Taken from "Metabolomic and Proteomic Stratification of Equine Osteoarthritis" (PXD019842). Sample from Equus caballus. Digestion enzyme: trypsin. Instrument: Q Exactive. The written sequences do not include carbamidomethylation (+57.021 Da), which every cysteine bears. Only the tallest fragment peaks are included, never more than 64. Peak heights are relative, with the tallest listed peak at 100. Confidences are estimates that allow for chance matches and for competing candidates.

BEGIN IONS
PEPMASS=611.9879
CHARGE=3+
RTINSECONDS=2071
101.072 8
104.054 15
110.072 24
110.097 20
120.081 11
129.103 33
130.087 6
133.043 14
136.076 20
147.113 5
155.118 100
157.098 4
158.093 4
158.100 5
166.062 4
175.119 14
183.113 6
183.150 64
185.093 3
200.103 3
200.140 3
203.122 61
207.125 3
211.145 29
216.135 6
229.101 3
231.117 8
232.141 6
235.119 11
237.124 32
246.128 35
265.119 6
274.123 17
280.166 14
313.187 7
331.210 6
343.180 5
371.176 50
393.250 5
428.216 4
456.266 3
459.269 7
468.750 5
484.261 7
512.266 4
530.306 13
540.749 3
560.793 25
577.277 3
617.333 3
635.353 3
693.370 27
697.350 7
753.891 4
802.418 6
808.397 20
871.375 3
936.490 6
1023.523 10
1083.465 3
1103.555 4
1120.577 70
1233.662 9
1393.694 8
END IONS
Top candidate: VMPICLPSKDYAQVGR (secure, 99%)
PTMs: only the fixed ones | Error: +7.7 ppm | Explained intensity: 49% | Backbone bonds with an ion: 14 of 15 | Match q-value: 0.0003 | Protein: Haptoglobin (LOC100067869, F6XWM5) | Position in protein: 222-237 | Organism: Equus caballus | Observed mass: 1832.942 Da | Residues the ladder does not order: V1-M2
Fragment ions: 175.119 (y1 +R); 232.141 (y2 +G); 331.210 (y3 +V); 459.269 (y4 +Q); 530.306 (y5 +A); 693.370 (y6 +Y); 808.397 (y7 +D); 936.490 (y8 +K); 468.750 (y8++); 1023.523 (y9 +S); 512.266 (y9++); 1120.577 (y10 +P); 560.793 (y10++); 1233.662 (y11 +L); 617.333 (y11++); 1393.694 (y12 +C); 697.350 (y12++); 753.891 (y13++ +I); 802.418 (y14++ +P); 231.117 (b2 +VM); 158.093 (y1-NH3); 1103.555 (y10-NH3); 203.122 (a2); 313.187 (PSK internal); 371.176 (PIC internal); 428.216 (PSKD internal); 484.261 (PICL internal); 101.072 (imm(Q)); 104.054 (imm(M)); 133.043 (imm(C(cam))); 136.076 (imm(Y))